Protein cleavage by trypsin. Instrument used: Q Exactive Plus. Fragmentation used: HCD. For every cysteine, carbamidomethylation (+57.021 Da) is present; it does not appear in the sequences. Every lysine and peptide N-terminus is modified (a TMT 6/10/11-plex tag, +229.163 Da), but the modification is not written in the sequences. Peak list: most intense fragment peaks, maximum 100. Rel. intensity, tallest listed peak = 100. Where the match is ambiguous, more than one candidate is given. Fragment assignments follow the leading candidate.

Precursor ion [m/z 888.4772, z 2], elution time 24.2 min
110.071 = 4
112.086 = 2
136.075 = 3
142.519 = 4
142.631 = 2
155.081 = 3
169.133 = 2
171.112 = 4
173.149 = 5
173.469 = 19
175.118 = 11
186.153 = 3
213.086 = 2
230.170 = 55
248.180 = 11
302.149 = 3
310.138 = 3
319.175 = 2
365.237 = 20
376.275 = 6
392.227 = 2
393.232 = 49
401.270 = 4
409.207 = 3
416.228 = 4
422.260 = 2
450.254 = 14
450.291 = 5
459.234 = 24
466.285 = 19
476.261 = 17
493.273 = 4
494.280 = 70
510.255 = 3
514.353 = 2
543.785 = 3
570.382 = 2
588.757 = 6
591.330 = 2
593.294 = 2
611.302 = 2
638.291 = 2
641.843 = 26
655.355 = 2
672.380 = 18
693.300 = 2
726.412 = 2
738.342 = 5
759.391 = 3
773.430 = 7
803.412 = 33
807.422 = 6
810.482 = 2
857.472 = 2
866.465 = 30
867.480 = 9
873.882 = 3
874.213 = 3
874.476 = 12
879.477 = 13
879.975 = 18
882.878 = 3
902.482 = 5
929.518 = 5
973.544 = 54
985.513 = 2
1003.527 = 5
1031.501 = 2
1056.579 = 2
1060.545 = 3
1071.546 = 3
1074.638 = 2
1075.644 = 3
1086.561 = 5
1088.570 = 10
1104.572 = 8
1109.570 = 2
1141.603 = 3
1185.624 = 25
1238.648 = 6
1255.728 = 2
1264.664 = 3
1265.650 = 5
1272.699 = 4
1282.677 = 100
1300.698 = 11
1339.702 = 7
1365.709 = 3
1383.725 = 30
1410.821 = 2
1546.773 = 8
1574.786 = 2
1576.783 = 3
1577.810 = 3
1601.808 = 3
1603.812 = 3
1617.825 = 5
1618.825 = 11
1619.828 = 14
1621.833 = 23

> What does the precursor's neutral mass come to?
The calculation (m/z − 1.00728) × 2 returns 1774.940 Da.

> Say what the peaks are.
{"immonium R-NH3": 112.086, "immonium Y": 136.075, "internal-PG": 155.081, "y1": 175.118, "internal-PD": 213.086, "cleaved tag": 230.170, "internal-PGF": 302.149, "internal-PPD": 310.138, "a1": 365.237, "b1": 393.232, "internal-PPDV": 409.207, "y4-NH3": 459.234, "a2": 466.285, "y4": 476.261, "b2": 494.280, "internal-PPDVT": 510.255, "b3": 591.330, "internal-PPDVTT": 611.302, "y12²⁺": 641.843, "y6-NH3": 655.355, "y6": 672.380, "y7": 773.430, "b5": 803.412, "y8": 874.476, "precursor-H2O²⁺": 879.477, "precursor-H2O²⁺ M+1": 879.975, "b6": 902.482, "y9": 973.544, "b7-H2O": 985.513, "b7": 1003.527, "y10-NH3": 1071.546, "b8-H2O": 1086.561, "y10": 1088.570, "b8": 1104.572, "y11": 1185.624, "y12-H2O": 1264.664, "y12-NH3": 1265.650, "a10": 1272.699, "y12": 1282.677, "b10": 1300.698, "y13-H2O": 1365.709, "y13": 1383.725}

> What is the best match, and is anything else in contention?
YTPPDVTTPVPGFR
Posterior probability: 99%